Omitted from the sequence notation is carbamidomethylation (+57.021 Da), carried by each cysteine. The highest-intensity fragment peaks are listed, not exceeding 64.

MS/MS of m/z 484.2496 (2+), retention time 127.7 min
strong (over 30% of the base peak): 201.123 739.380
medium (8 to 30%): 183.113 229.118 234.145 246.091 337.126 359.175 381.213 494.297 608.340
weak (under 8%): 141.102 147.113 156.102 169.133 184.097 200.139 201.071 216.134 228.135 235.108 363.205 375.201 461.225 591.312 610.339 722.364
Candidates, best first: {"DLMNLFSK": "near certain, 99%"}
Mods: none; Monoisotopic mass: 966.4845 Da; Bond coverage: 6 of 7; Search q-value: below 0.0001; Precursor neutral mass: 966.485 Da; Stretches of unproven order: D1-L2
Explained peaks:
- 201.123: a2
- 739.380: y6
- 246.091: internal-MN
- 381.213: y3
- 608.340: y5
- 359.175: internal-LMN
- 234.145: y2
- 229.118: b2
- 494.297: y4
- 147.113: y1
- 228.135: internal-NL
- 200.139: internal-NL-CO
- 216.134: y2-H2O
- 591.312: y5-NH3
- 375.201: internal-NLF
- 363.205: y3-H2O
- 235.108: internal-FS

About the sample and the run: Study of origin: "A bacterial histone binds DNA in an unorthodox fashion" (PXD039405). Enzyme used for proteolysis: trypsin. The method of fragmentation was HCD.